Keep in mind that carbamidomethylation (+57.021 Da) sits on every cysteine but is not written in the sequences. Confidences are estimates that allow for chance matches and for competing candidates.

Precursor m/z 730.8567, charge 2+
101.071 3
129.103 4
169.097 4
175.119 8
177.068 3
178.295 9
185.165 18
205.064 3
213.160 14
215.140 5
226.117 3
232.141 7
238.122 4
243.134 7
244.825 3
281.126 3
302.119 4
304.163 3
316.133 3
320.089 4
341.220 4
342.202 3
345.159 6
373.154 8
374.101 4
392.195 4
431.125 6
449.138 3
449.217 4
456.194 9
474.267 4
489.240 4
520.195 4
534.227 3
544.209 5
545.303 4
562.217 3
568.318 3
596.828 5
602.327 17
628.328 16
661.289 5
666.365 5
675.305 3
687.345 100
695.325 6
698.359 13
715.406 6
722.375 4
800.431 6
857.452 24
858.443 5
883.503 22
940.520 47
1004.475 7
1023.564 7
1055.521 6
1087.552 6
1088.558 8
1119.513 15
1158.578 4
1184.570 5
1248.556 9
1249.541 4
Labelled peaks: 175.119: y1, 232.141: y2, 489.240: y5, 687.345: y7, 800.431: y8, 857.452: y9, 1004.475: y10, 1119.513: y11, 1248.556: y12, 213.160: b2, 342.202: b3, 661.289: b6, 1055.521: y11-CH4SO, 185.165: a2, 177.068: internal M[+15.9949]G-CO, 205.064: internal M[+15.9949]G, 215.140: internal LQ[+0.9840]-CO, 243.134: internal LQ[+0.9840], 320.089: internal DM[+15.9949]G, 449.138: internal Q[+0.9840]DM[+15.9949]G
Putative peptide: VLQ[+0.9840]DM[+15.9949]GLPTGAEGR
Posterior probability: 99%
Modifications: deamidation on Q3 and oxidation on M5 | Elemental formula: C60H101N17O23S | Monoisotopic mass: 1459.6977 Da | Explained intensity: 46% | Backbone bonds with an ion: 9 of 13 | Protein match: Interleukin enhancer-binding factor 3 (ILF3, Q12906) | Position in protein: 461-474 | Taxon: Homo sapiens

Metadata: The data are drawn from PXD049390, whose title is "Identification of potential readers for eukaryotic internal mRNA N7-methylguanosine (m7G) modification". Taxonomy: Homo sapiens. Experimental condition: strain: HepG2; material: cell lysate; extract: biotinylated RNA probe streptavidin pull-down; fraction: gel band 03. Protease: trypsin. The instrument was Orbitrap Fusion Lumos.